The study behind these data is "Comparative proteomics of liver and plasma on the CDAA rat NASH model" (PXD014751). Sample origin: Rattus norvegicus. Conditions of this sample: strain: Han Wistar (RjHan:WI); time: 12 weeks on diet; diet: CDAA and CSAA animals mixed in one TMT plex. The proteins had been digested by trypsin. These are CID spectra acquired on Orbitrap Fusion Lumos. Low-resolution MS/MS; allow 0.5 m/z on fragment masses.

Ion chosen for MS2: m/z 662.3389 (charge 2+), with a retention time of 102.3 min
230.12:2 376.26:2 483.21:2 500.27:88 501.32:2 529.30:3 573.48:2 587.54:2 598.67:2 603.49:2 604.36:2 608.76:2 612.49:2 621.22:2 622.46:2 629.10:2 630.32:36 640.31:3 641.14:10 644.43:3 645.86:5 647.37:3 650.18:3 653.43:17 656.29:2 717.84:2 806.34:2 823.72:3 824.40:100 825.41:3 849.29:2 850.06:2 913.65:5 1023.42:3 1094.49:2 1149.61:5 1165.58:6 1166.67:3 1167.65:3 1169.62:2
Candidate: (+229.16)-ASSFSDPVER
Assignment confidence: 98%
Modifications: a TMT 6/10/11-plex tag on the N-terminus; Chemical formula: C54[13C]4H91N14[15N]O20; Monoisotopic mass: 1322.6669 Da; Precursor error: -2.8 ppm; Matched intensity: 66%; Backbone bonds with an ion: 4 of 9; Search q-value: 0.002; Protein: Oxysterol-binding protein-related protein 1 (Osbpl1a, Q8K4M9); Observed mass: 1322.663 Da; Stretches of unproven order: S2-F4, S5-D6, P7-E9
Labelled peaks:
mz,ion
824.40,b6
500.27,y4
653.43,prec-H2O^2+
1149.61,b9
825.41,b6 isotope
1023.42,y9
622.46,b4
483.21,y4-NH3
501.32,y4 isotope
806.34,b6-H2O